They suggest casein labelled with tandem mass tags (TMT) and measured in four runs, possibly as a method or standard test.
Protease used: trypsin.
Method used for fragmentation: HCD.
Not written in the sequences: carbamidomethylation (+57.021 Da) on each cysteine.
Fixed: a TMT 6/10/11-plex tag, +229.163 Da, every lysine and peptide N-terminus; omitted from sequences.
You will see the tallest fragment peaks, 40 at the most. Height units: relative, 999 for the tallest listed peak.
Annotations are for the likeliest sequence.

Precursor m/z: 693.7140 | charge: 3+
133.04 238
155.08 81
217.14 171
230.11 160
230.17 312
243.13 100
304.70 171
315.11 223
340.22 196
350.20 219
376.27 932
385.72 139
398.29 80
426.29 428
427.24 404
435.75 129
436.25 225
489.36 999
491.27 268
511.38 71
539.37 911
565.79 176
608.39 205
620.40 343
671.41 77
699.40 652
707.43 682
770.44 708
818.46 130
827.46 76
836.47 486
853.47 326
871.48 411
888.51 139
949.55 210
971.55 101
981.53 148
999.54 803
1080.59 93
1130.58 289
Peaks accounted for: y1 at 376.27, y2 at 489.36, y3 at 620.40, y4 at 707.43, y5 at 836.47, y6 at 949.55, y7 at 1080.59, b2 at 426.29, b3 at 539.37, b4 at 699.40, b5 at 770.44, b6 at 871.48, b7 at 999.54, b8 at 1130.58, y5-H2O at 818.46, b6-H2O at 853.47, b7-H2O at 981.53, a2 at 398.29, a3 at 511.38, a4 at 671.41, a7 at 971.55, internal TQ at 230.11, internal LE at 243.13, imm(C(cam)) at 133.04, whole tag at 230.17
Assignment: PVICATQMLESMIK [0.99]
Modifications: only the fixed ones; Precursor mass error: -6.8 ppm; Share of listed intensity explained: 77%; Cleavages seen: 12 of 13; Order not shown by the fragments: P1-V2